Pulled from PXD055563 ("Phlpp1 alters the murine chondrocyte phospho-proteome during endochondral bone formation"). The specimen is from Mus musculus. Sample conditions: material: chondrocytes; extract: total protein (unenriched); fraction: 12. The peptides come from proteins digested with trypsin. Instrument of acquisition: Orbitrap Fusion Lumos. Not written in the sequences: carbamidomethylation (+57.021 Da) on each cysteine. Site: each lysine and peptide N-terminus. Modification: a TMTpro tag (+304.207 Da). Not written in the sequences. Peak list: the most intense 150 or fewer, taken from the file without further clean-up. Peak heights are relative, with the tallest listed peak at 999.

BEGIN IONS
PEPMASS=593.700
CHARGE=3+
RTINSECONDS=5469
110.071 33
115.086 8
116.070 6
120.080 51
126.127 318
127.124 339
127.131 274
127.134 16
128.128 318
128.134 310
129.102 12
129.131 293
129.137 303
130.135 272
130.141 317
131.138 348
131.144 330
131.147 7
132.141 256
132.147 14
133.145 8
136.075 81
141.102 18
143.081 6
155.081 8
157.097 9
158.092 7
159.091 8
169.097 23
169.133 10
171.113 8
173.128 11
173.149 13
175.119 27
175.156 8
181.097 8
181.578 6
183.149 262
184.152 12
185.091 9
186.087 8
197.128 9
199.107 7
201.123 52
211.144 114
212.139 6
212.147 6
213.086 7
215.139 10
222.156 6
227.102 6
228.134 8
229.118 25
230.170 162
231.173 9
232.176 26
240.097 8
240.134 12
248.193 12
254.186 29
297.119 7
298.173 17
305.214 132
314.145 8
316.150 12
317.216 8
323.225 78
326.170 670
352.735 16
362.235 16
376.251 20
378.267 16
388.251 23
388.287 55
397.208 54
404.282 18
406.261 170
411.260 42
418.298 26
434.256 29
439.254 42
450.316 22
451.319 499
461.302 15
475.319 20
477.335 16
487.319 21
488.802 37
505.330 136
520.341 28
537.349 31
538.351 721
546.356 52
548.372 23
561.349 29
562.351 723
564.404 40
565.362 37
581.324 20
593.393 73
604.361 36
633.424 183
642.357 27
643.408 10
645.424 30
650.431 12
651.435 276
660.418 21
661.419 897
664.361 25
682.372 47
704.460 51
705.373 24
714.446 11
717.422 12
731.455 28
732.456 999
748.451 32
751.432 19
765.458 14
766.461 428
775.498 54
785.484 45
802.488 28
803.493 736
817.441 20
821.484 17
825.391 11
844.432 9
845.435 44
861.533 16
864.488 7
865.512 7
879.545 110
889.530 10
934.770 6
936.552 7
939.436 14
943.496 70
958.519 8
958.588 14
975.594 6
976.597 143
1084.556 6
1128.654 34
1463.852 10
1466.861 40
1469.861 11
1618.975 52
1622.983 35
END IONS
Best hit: TVGVAAPLDLSK, 99%
Mods: only the fixed ones; Bonds covered: 11 of 11; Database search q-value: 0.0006; From protein: Filamin-B (Flnb, Q80X90); Protein's organism: Mus musculus; Order not shown by the fragments: none
Ions assigned: 732.456 = b(5); 661.419 = b(4); 803.493 = b(6); 562.351 = b(3); 538.351 = y(2); 326.170 = int(PLD); 451.319 = y(1); 766.461 = y(4); 131.138 = reporter; 127.124 = reporter; 131.144 = reporter; 126.127 = reporter; 128.128 = reporter; 130.141 = reporter; 128.134 = reporter; 129.137 = reporter; 129.131 = reporter; 651.435 = y(3); 127.131 = reporter; 130.135 = reporter; 183.149 = int(PL-CO); 132.141 = reporter; 633.424 = y(3)-H2O; 406.261 = b(1); 976.597 = y(6); 505.330 = b(2); 305.214 = tag ion; 211.144 = int(PL); 879.545 = y(5); 775.498 = a(6); 397.208 = int(APLD); 201.123 = int(LS); 704.460 = a(5); 785.484 = b(6)-H2O; 439.254 = int(PLDL); 488.802 = y(6) 2+; 1128.654 = b(9); 748.451 = y(4)-H2O; 520.341 = y(2)-H2O; 229.118 = int(LD); 169.097 = int(AP); 487.319 = b(2)-H2O; 141.102 = int(AP-CO); 477.335 = a(2); 861.533 = y(5)-H2O; 378.267 = a(1); 127.134 = reporter; 958.588 = y(6)-H2O; 132.147 = reporter; 240.134 = int(AAP); 316.150 = int(DLS); 129.102 = int(VG-CO); 184.152 = int(PL-CO) iso1; 173.128 = int(LS-CO); 714.446 = b(5)-H2O; 643.408 = b(4)-H2O; 157.097 = int(VG); 133.145 = reporter; 171.113 = int(VA); 228.134 = int(GVA); 317.216 = y(3)-H2O 2+; 115.086 = int(AA-CO); 131.147 = reporter; 212.147 = int(PL) iso1; 143.081 = int(AA)